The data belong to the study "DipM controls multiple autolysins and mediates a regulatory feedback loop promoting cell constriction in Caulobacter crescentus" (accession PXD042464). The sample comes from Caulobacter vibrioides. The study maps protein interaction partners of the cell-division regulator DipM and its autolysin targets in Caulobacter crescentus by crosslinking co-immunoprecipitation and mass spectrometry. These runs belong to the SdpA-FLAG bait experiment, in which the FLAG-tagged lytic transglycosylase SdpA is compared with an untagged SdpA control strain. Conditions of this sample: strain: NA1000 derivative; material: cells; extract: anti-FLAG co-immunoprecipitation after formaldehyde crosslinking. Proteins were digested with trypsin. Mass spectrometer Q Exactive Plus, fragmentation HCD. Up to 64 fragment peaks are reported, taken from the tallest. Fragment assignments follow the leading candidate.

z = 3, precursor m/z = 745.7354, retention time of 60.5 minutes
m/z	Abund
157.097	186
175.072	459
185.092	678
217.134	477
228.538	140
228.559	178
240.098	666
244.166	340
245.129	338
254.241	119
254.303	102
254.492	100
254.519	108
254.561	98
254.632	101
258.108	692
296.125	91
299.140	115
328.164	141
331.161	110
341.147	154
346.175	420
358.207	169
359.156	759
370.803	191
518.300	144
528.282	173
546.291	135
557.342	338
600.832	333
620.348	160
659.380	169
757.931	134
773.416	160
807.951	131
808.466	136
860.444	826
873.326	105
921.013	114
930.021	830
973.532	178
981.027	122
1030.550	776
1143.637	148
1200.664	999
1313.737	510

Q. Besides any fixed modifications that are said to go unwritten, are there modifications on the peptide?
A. No modifications to list.

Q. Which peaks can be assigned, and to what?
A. 244.17 (y2 +PK), 358.21 (y3 +N), 557.34 (y5 +AK), 773.42 (y7 +TD), 860.44 (y8 +S), 973.53 (y9 +I), 1030.55 (y10 +G), 1143.64 (y11 +L), 1200.66 (y12 +G), 600.83 (y12^2), 1313.74 (y13 +L), 807.95 (y16^2 +TSL), 930.02 (y18^2 +PF), 175.07 (b2 +SS), 921.01 (y18-18^2), 258.11 (b3-18), 359.16 (b4-18), 217.13 (internal PF-28), 245.13 (internal PF), 328.16 (internal TPF-18), 346.18 (internal TPF), 546.29 (internal PFTSL), 659.38 (internal PFTSLL)

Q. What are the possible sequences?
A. SSTTPFTSLLGLGISTDAKNPK 99%

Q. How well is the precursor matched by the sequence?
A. The error is +2.2 ppm relative to the theoretical m/z of 745.7338.

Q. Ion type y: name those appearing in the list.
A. y2, y3, y5, y7, y8, y9, y10, y11, y12, y13, y16 and y18.

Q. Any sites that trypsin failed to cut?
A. The chain stayed uncut after K19, which makes 1.